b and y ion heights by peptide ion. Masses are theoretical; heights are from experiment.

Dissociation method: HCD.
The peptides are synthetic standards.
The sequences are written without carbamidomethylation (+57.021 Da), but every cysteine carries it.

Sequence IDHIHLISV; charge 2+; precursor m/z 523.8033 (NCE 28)
<pre>
118.086: 13 = y1
205.118: 100 = y2
229.118: 6 = b2
308.664: 11 = b5++
318.202: 7 = y3
365.206: 73 = b6++
366.177: 16 = b3
409.748: 11 = y7++
421.748: 38 = b7++
431.286: 1 = y4
465.264: 40 = b8++
467.261: 8 = y8++
479.261: 13 = b4
568.345: 5 = y5
616.320: 53 = b5
681.429: 3 = y6
729.404: 84 = b6
818.488: 5 = y7
842.488: 31 = b7
929.520: 3 = b8
933.515: 5 = y8
</pre>

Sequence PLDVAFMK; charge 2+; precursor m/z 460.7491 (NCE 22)
<pre>
147.113: 10 = y1
211.144: 31 = b2
278.153: 8 = y2
326.171: 12 = b3
425.222: 6 = y3
496.259: 11 = y4
595.327: 11 = y5
643.345: 8 = b6
710.354: 100 = y6
774.385: 3 = b7
823.438: 45 = y7
</pre>

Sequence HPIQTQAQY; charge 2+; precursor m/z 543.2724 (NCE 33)
<pre>
182.081: 96 = y1
235.119: 48 = b2
238.634: 8 = b4++
289.158: 20 = b5++
310.140: 22 = y2
348.203: 23 = b3
353.188: 36 = b6++
381.177: 5 = y3
388.706: 37 = b7++
452.735: 1 = b8++
476.262: 69 = b4
577.309: 37 = b5
705.368: 100 = b6
776.405: 75 = b7
904.464: 33 = b8
</pre>

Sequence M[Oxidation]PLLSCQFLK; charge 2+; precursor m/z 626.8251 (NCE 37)
<pre>
147.113: 35 = y1
245.095: 42 = b2
260.197: 23 = y2
358.180: 42 = b3
407.265: 33 = y3
471.264: 8 = b4
535.324: 11 = y4
553.307: 6 = y9++
558.296: 12 = b5
695.354: 21 = y5
782.387: 100 = y6
846.385: 8 = b7
895.471: 76 = y7
1008.555: 28 = y8
1105.607: 16 = y9
</pre>

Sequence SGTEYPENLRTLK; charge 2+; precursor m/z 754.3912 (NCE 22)
<pre>
147.113: 10 = y1
246.108: 8 = b3
375.151: 24 = b4
517.346: 8 = y4
538.214: 19 = b5
567.319: 25 = y9++
624.796: 5 = b11++
631.841: 7 = y10++
635.267: 4 = b6
681.338: 7 = b12++
682.364: 8 = y11++
970.568: 100 = y8
1133.631: 20 = y9
1361.670: 10 = b12
</pre>

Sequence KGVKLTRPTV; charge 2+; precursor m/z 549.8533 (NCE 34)
<pre>
118.086: 3 = y1
186.124: 13 = b2
219.134: 3 = y2
285.192: 43 = b3
316.187: 21 = y3
392.264: 7 = b7++
407.761: 27 = y7++
413.287: 20 = b4
440.790: 2 = b8++
457.295: 11 = y8++
472.288: 11 = y4
485.806: 48 = y9++
491.314: 9 = b9++
526.371: 7 = b5
573.336: 61 = y5
627.419: 2 = b6
686.420: 100 = y6
783.520: 8 = b7
814.515: 78 = y7
913.583: 18 = y8
970.604: 68 = y9
</pre>

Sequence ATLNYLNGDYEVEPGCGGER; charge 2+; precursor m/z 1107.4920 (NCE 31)
<pre>
173.092: 7 = b2
175.119: 10 = y1
304.162: 2 = y2
361.183: 2 = y3
400.219: 8 = b4
418.204: 7 = y4
563.282: 12 = b5
578.235: 3 = y5
635.257: 3 = y6
676.366: 4 = b6
732.309: 100 = y7
861.352: 28 = y8
960.420: 16 = y9
962.458: 2 = b9
1089.463: 12 = y10
1252.526: 21 = y11
1254.564: 2 = b11
1367.553: 7 = y12
1424.575: 19 = y13
1538.618: 25 = y14
1651.702: 12 = y15
</pre>

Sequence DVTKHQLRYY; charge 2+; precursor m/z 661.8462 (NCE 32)
<pre>
182.081: 5 = y1
215.103: 20 = b2
316.150: 7 = b3
345.145: 4 = y2
440.227: 39 = y6++
489.778: 13 = b8++
501.246: 13 = y3
504.275: 17 = y7++
554.799: 37 = y8++
571.309: 6 = b9++
581.304: 2 = b5
604.333: 13 = y9++
614.330: 19 = y4
709.363: 4 = b6
742.388: 46 = y5
822.447: 3 = b7
879.447: 100 = y6
978.548: 2 = b8
1007.542: 14 = y7
1108.590: 16 = y8
</pre>

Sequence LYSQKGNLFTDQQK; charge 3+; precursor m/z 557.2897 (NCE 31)
<pre>
147.113: 10 = y1
275.171: 9 = y2
277.155: 25 = b2
310.156: 2 = y5++
364.187: 2 = b3
383.690: 3 = y6++
403.230: 13 = y3
452.748: 1 = b8++
518.257: 18 = y4
589.812: 33 = y10++
619.305: 60 = y5
653.841: 5 = y11++
677.362: 1 = b6
697.357: 100 = y12++
698.349: 16 = b12++
762.378: 1 = b13++
766.373: 37 = y6
778.889: 41 = y13++
791.405: 12 = b7
879.457: 7 = y7
904.489: 9 = b8
993.500: 5 = y8
1050.521: 27 = y9
1178.616: 11 = y10
</pre>